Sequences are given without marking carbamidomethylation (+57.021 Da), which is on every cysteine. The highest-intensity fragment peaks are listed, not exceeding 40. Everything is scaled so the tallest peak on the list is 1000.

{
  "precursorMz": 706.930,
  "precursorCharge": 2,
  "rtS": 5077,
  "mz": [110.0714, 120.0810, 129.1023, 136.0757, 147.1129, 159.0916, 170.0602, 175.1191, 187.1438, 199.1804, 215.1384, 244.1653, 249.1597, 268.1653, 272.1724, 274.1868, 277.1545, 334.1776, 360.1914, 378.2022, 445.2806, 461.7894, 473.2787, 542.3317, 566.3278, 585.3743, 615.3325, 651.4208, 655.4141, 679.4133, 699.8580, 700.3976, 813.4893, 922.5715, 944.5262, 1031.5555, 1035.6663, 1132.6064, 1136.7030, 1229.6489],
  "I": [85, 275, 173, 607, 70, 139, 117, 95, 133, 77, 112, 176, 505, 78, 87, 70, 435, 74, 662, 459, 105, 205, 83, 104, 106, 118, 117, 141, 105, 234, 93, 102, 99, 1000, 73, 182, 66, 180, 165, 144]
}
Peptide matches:
1. YLTLPGILGAGLPK - confident
PTMs: none
Share of listed intensity explained: 65%
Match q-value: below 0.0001
Measured neutral mass: 1411.845 Da
Order taken from the database: Y1-L2, P5-I7, G9-L12
Peak labels:
  129.1023 y1-H2O
  136.0757 imm Y
  147.1129 y1
  187.1438 int(LT-CO)
  215.1384 int(LT)
  244.1653 y2
  249.1597 a2
  268.1653 int(LPG)
  277.1545 b2
  360.1914 b3-H2O
  378.2022 b3
  461.7894 y10 2+
  473.2787 b4-H2O
  542.3317 y6
  655.4141 y7
  922.5715 y10
  1136.7030 y12

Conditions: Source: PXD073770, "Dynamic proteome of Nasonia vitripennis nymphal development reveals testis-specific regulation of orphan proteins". Derived from Nasonia vitripennis. Protease: trypsin. What were the spectra measured on? Q Exactive HF.